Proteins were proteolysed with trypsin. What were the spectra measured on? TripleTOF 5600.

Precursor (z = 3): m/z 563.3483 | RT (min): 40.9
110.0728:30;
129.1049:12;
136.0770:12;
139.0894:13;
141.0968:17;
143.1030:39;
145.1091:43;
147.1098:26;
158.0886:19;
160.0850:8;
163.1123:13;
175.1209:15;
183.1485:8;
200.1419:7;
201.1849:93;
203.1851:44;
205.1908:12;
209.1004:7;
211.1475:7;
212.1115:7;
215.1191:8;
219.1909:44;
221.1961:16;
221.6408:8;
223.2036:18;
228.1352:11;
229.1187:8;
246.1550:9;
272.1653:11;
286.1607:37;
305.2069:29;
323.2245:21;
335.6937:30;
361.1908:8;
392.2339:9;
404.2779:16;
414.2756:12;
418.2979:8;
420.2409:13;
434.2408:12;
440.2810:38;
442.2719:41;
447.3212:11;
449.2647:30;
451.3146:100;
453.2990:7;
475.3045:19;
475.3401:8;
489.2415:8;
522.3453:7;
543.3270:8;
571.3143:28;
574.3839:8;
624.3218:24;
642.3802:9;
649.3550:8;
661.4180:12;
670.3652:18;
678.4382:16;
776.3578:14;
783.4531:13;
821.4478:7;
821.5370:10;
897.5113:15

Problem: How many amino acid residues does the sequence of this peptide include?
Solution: Length: 9 residues.

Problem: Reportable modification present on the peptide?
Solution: Modified: yes (an iTRAQ 8-plex tag on the N-terminus and an iTRAQ 8-plex tag on K9).

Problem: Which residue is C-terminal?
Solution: Lysine [K].

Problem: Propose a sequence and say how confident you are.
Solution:
1) [iTRAQ8plex]-HEVININLK[iTRAQ8plex] (prob. 99%)

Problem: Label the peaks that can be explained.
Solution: 110.0728 imm(H), 221.6408 b1^2, 286.1607 b2^2, 335.6937 b3^2, 392.2339 b4^2, 414.2756 a1, 442.2719 b1, 449.2647 b5^2, 451.3146 y1, 543.3270 a2, 571.3143 b2, 642.3802 a3, 661.4180 y3-NH3, 678.4382 y3, 783.4531 b4, 897.5113 b5